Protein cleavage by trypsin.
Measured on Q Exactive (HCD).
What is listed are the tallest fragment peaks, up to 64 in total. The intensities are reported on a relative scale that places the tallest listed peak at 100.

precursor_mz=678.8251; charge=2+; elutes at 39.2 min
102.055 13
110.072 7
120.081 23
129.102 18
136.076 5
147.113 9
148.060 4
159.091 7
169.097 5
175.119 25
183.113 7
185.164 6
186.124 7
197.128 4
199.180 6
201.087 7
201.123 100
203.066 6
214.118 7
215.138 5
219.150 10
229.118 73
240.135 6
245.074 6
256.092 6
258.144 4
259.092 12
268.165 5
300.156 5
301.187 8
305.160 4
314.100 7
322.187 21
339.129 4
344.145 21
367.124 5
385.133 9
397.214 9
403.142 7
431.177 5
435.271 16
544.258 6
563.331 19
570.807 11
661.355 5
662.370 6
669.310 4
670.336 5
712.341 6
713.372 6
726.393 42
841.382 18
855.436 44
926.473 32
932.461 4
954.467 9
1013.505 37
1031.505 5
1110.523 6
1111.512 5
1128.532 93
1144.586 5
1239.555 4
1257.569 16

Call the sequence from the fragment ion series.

Precursor record: m/z 678.8251 | charge 2+ | neutral mass 1355.636 Da.

y ladder as read from the C-terminus, with water plus a proton (19.018) as the base:
y1 175.119: +156.101 = R
y2 322.187: +147.068 = F
y3 435.271: +113.084 = L/I
y4 563.331: +128.060 = Q
y5 726.393: +163.062 = Y
y6 855.436: +129.043 = E
y7 926.473: +71.037 = A
y8 1013.505: +87.032 = S
y9 1128.532: +115.027 = D
y10 1257.569: +129.037 = E
Delta (MH+ - last y): 99.07 = V

b ladder, starting at 1.007 for a proton, read from the N-terminus:
b2 229.118: +228.111 = a gap, perhaps D + L/I, or E + V, or M + P
b3 344.145: +115.027 = D
b4 431.177: +87.032 = S

Sequence matched: VEDSAEYQIFR (theoretical mass 1355.636 Da). The steps do not tell L from I, so the letters chosen there are not shown by the ladders.

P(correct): 0.99
Fragment matches: 102.06: Imm-E, 120.08: Imm-F, 136.08: Imm-Y, 175.12: y_1, 201.09: internal AE, 201.12: a_2, 203.07: internal DS, 229.12: b_2, 305.16: y_2-NH3, 322.19: y_2, 344.15: b_3, 431.18: b_4, 435.27: y_3, 563.33: y_4, 726.39: y_5, 855.44: y_6, 926.47: y_7, 1013.51: y_8, 1110.52: y_9-H2O, 1111.51: y_9-NH3, 1128.53: y_9, 1239.56: y_10-H2O, 1257.57: y_10